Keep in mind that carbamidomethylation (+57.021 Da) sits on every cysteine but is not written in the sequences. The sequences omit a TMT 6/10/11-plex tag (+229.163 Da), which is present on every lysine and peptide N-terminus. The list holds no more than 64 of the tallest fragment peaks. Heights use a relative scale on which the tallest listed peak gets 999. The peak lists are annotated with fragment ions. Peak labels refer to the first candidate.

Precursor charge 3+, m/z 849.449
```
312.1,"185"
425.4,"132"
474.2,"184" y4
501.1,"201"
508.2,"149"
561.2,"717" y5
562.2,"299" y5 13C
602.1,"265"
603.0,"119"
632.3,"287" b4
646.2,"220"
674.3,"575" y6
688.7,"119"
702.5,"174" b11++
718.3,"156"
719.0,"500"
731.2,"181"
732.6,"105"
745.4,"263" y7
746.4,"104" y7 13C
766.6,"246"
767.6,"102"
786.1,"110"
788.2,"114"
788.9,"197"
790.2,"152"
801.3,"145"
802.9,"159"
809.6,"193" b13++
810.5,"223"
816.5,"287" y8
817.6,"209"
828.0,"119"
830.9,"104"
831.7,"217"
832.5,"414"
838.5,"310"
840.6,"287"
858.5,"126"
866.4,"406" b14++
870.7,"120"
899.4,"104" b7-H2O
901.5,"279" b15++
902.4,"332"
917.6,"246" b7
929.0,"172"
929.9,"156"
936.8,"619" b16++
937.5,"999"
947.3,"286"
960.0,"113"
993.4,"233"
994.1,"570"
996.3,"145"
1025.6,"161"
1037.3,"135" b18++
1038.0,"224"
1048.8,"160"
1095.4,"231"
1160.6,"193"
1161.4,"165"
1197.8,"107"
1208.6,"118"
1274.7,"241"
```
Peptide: EQ(+0.98)GSVGEPLYLDVLAALSQNGR
P(correct): 90%
Mods: deamidation on Q2
Molecular formula: C108[13C]4H181N28[15N]O38
Monoisotopic mass: 2545.3227 Da
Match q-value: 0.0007
From protein: Pyruvate:ferredoxin oxidoreductase (PAPYR_12211, A0ABQ8U3W5)
Taxon: Paratrimastix pyriformis
Order not shown by the fragments: E1-S4, V5-E7, P8-L11, D12-V13, Q19-R22

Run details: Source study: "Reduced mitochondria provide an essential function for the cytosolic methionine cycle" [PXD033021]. Sample origin: Paratrimastix pyriformis. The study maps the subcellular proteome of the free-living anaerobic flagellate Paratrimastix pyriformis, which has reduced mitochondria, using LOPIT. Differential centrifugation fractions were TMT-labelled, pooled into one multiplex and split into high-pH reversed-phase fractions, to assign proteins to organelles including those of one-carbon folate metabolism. Sample details: material: cells; tmt channels: differential centrifugation subcellular fractions (LOPIT). The digestion used trypsin. Instrument and fragmentation method: Orbitrap Fusion, CID. Fragment m/z values are accurate only to about 0.5.